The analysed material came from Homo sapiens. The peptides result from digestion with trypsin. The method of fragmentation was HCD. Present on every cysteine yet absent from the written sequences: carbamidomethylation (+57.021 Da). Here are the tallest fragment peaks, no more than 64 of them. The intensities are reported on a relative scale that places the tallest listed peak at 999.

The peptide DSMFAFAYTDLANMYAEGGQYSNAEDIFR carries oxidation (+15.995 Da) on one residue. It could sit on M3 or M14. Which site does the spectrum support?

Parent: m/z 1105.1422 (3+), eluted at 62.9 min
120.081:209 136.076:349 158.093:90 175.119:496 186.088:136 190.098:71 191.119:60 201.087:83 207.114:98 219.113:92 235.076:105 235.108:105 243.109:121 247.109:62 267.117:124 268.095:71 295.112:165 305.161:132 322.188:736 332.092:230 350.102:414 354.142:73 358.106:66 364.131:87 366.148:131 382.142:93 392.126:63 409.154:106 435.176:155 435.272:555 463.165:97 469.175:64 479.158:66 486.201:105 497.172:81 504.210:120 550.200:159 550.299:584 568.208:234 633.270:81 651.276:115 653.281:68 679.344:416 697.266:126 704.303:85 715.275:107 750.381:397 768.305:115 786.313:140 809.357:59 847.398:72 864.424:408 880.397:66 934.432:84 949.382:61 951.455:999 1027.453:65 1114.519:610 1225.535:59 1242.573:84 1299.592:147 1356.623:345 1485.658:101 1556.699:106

ion(s): b3 at 350.102, b5 at 568.208 and b7 at 786.313 | fits: M3 | does not fit: M14. The modification lies on M3, hence DSM(ox)FAFAYTDLANMYAEGGQYSNAEDIFR.

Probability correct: 99%
Peak identities: 951.46: y8, 322.19: y2, 1114.52: y9, 550.30: y4, 435.27: y3, 175.12: y1, 679.34: y5, 350.10: b3, 864.42: y7, 750.38: y6, 136.08: imm(Y), 1356.62: y12, 568.21: b5, 332.09: b3-H2O, 120.08: imm(F), 295.11: int. M(ox)F, 550.20: b5-H2O, 1299.59: y11, 786.31: b7, 186.09: int. AN, 305.16: y2-NH3, 366.15: int. M(ox)FA, 697.27: b6-H2O, 267.12: int. M(ox)F-CO, 243.11: int. GGQ, 504.21: b5-CH4SO, 651.28: b6-CH4SO, 768.31: b7-H2O, 715.28: b6, 409.15: int. NMY, 1556.70: y14, 235.11: int. AY, 235.08: int. SM(ox), 1485.66: y13, 207.11: int. AY-CO, 382.14: int. SM(ox)F, 219.11: int. FA, 158.09: y1-NH3, 364.13: int. SM(ox)F-H2O, 934.43: y8-NH3, 1242.57: y10, 201.09: int. AE, 497.17: b4, 847.40: y7-NH3, 479.16: b4-H2O, 469.18: a4, 949.38: b8, 191.12: int. FA-CO